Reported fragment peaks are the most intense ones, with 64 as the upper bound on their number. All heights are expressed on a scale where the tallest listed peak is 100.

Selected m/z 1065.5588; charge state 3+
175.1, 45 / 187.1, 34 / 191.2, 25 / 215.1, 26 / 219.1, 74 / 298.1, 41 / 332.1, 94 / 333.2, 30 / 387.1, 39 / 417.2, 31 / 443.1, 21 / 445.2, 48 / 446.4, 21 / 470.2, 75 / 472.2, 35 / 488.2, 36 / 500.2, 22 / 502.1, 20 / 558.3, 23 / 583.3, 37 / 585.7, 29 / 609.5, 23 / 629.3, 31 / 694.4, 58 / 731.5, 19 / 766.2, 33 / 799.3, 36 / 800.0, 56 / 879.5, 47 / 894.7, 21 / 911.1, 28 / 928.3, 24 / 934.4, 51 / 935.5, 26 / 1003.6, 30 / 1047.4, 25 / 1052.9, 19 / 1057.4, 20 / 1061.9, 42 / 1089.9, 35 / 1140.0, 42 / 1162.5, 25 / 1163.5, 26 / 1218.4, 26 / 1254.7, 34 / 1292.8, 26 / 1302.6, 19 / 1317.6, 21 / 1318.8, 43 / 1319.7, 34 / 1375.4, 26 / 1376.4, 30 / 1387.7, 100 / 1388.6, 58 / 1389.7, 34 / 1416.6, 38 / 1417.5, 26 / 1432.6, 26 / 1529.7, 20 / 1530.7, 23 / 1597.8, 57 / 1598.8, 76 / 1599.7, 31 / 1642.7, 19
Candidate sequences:
1) AFLLIEDLTGSC(+57.02)FEPLPQGLLLHELPDR isolated at M+1 (90%)
Formula: C146H229N35O43S; Matched intensity: 43%; Cleavages seen: 15 of 27; Protein's organism: Homo sapiens; Order not fixed by the main ion series: A1-F2, E6-L8, G10-E14, P15-L16, P17-Q18, G19-L21, P26-D27
Peak assignments:
175.1, 45 (y1) / 187.1, 34 (?) / 191.2, 25 (a2) / 215.1, 26 (?) / 219.1, 74 (b2) / 298.1, 41 (?) / 332.1, 94 (b3) / 333.2, 30 (?) / 387.1, 39 (y3) / 417.2, 31 (?) / 443.1, 21 (?) / 445.2, 48 (b4) / 446.4, 21 (?) / 470.2, 75 (?) / 472.2, 35 (?) / 488.2, 36 (?) / 500.2, 22 (y4) / 502.1, 20 (?) / 558.3, 23 (b5) / 583.3, 37 (?) / 585.7, 29 (?) / 609.5, 23 (?) / 629.3, 31 (y5) / 694.4, 58 (y12++) / 731.5, 19 (?) / 766.2, 33 (y6) / 799.3, 36 (y14++ or b14++) / 800.0, 56 (?) / 879.5, 47 (y7) / 894.7, 21 (?) / 911.1, 28 (?) / 928.3, 24 (?) / 934.4, 51 (?) / 935.5, 26 (?) / 1003.6, 30 (?) / 1047.4, 25 (?) / 1052.9, 19 (?) / 1057.4, 20 (?) / 1061.9, 42 (?) / 1089.9, 35 (y19++) / 1140.0, 42 (y20++) / 1162.5, 25 (y10) / 1163.5, 26 (?) / 1218.4, 26 (?) / 1254.7, 34 (?) / 1292.8, 26 (?) / 1302.6, 19 (b12-H2O) / 1317.6, 21 (?) / 1318.8, 43 (y23++) / 1319.7, 34 (?) / 1375.4, 26 (y24++) / 1376.4, 30 (?) / 1387.7, 100 (y12) / 1388.6, 58 (y12 isotope) / 1389.7, 34 (?) / 1416.6, 38 (?) / 1417.5, 26 (?) / 1432.6, 26 (?) / 1529.7, 20 (?) / 1530.7, 23 (?) / 1597.8, 57 (y14) / 1598.8, 76 (?) / 1599.7, 31 (?) / 1642.7, 19 (?)

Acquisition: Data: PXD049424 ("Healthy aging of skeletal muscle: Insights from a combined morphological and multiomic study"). Species of origin: Homo sapiens. enzyme=trypsin. Run on Orbitrap Fusion Lumos, fragmented with HCD. Fragment m/z values are accurate only to about 0.5.